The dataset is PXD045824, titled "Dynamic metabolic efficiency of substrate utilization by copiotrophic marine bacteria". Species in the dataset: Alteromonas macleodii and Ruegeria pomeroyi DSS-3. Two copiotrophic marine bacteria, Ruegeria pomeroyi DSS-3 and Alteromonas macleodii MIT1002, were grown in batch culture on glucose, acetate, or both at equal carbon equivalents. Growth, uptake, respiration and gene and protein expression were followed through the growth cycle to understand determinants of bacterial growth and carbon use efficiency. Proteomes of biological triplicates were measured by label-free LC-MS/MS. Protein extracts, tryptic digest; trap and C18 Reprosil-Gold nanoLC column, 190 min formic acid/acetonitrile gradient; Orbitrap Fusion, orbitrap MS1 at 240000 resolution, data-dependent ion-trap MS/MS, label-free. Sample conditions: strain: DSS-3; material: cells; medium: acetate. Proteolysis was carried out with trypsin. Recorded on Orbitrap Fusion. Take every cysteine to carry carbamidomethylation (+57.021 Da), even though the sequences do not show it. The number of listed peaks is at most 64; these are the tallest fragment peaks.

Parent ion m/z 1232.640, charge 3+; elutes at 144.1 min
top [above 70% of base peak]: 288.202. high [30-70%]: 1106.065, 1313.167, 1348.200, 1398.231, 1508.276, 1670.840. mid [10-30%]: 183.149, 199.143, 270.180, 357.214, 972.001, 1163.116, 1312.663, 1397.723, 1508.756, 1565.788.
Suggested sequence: VVASPLDGYVASAAAIPGDIVAENDILATLDDRDLR (prob. 60%); else something unlisted (prob. 40%)
Observed mass: 3694.898 Da
Explained peaks:
199.143	b2
270.180	b3
288.202	y2
357.214	b4
1106.065	y20^2+
1312.663	y25^2+
1313.167	y25^2+ M+1
1348.200	y26^2+
1397.723	y27^2+
1398.231	y27^2+ M+1